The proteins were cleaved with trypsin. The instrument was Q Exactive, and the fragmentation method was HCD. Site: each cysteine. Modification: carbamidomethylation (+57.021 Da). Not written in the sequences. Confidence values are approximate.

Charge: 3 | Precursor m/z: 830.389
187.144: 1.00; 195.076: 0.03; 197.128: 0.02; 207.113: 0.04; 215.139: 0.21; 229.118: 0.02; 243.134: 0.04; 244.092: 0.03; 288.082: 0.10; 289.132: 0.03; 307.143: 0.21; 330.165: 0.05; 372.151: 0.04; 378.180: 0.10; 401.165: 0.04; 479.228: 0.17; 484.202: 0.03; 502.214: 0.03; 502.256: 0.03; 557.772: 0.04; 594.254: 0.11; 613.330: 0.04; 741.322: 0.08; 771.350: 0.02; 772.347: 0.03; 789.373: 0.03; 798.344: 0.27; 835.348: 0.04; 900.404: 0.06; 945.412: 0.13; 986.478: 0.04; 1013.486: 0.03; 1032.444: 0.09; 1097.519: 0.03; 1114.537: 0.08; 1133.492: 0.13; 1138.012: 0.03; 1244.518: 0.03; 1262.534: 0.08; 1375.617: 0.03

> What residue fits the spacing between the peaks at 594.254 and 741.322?
Gap of 147.068 observed, consistent with residue mass 147.068 for phenylalanine (F).

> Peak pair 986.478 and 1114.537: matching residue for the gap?
It works out to 128.059, which fits glutamine (Q) (residue mass 128.059).

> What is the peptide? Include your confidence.
TIDGDLKNEQIETSFGFDTACK
Estimated probability: 0.99

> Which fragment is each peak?
307.143: y2 +CK
378.180: y3 +A
479.228: y4 +T
594.254: y5 +D
741.322: y6 +F
798.344: y7 +G
945.412: y8 +F
1032.444: y9 +S
1133.492: y10 +T
1262.534: y11 +E
1375.617: y12 +I
1138.012: y20++
215.139: b2 +TI
330.165: b3 +D
502.214: b5 +GD
986.478: b9
1114.537: b10 +Q
557.772: b10++
289.132: y2-H2O
1244.518: y11-H2O
197.128: b2-H2O
484.202: b5-H2O
1097.519: b10-NH3
187.144: a2
229.118: internal ID
243.134: internal IE
244.092: internal NE
288.082: internal DGD
372.151: internal NEQ
401.165: internal IDGD

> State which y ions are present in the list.
y2, y3, y4, y5, y6, y7, y8, y9, y10, y11, y12 and y20.

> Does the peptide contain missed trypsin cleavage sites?
missed=1; after K7.

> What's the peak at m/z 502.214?
The ion b5 gives the peak at m/z 502.214; it corresponds to the first 5 residues (TIDGD), charge 1+.

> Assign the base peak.
What appears at m/z 187.144 is a2, namely the first 2 residues (TI), charge 1+, minus CO.